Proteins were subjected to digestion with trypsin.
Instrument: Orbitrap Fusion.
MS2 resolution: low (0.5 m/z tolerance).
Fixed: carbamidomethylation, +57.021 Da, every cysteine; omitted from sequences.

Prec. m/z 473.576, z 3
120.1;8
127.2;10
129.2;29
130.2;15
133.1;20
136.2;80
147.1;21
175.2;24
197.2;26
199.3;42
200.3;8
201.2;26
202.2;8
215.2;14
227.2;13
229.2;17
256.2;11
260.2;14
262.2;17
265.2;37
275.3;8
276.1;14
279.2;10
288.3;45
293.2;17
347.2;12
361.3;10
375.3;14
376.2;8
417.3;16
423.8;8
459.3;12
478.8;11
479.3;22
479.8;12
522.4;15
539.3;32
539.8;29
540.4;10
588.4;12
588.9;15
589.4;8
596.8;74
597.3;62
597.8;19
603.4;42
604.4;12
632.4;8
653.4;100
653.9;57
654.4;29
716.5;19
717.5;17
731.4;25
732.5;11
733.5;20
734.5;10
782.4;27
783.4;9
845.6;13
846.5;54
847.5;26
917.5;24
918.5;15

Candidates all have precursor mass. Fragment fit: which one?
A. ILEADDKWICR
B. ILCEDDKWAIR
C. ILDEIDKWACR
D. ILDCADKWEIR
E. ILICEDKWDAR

D

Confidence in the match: 0.99
Fragment annotation:
y10++: 653.4
y9++: 596.8
y6: 846.5
y2: 288.3
a2: 199.3
y4: 603.4
y8++: 539.3
y6 isotope: 847.5
y5: 731.4
y1: 175.2
y7: 917.5
y3: 417.3
y7 isotope: 918.5
b2: 227.2
y4 isotope: 604.4
y7++: 459.3
y5 isotope: 732.5
y6++: 423.8